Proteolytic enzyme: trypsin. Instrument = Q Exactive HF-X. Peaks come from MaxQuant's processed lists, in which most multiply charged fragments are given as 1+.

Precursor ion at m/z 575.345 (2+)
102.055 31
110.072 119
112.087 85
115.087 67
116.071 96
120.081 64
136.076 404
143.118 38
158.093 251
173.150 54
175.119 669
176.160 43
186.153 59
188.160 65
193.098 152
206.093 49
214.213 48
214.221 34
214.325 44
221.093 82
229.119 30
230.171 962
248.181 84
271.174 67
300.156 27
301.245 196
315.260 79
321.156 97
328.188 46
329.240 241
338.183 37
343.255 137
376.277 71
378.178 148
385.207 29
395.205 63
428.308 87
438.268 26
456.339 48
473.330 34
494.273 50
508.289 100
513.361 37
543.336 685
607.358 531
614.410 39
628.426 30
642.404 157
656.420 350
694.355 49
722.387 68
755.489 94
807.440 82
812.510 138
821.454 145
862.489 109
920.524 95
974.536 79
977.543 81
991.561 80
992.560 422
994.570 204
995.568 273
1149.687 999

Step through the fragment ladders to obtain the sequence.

Since the precursor at m/z 575.345 has charge 2+, its neutral mass is 1148.675 Da.

y ions: C-terminus first, starting mass water plus a proton (19.018):
y1 175.119: +156.101 = R
y2 338.183: +163.064 = Y
y3 395.205: +57.022 = G
y4 494.273: +99.068 = V
y5 607.358: +113.085 = L/I
y6 722.387: +115.029 = D
y7 821.454: +99.067 = V
Spacing between the final y ion and MH+: 328.23 = V with the terminal +229.16

Reading from the N-terminal end, the b series starts at a proton (1.007):
b1 329.240: +328.233 = V with the terminal +229.16
b2 428.308: +99.068 = V
b3 543.336: +115.028 = D
b4 656.420: +113.084 = L/I
b5 755.489: +99.069 = V
b6 812.510: +57.021 = G
From the final b ion to the full peptide (MH+, water subtracted): 319.16 = maybe R + Y; order not shown

Record: peptide [TMT6plex]-VVDLVGYR, matched; mass 1148.676 Da, calculated. Note that the steps do not separate L from I.

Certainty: 99%
Peak annotations: 1149.69: parent, 230.17: whole tag, 543.34: b(3), 175.12: y(1), 607.36: y(5), 136.08: imm. Y, 656.42: b(4), 158.09: y(1)-NH3, 329.24: b(1), 301.25: a(1), 193.10: int. GY-CO, 378.18: y(3)-NH3, 821.45: y(7), 812.51: b(6), 321.16: y(2)-NH3, 755.49: b(5), 428.31: b(2), 112.09: imm. R-NH3, 221.09: int. GY, 722.39: y(6), 395.21: y(3), 494.27: y(4), 328.19: int. VDL, 338.18: y(2), 628.43: a(4), 229.12: int. DL, 385.21: int. DLVG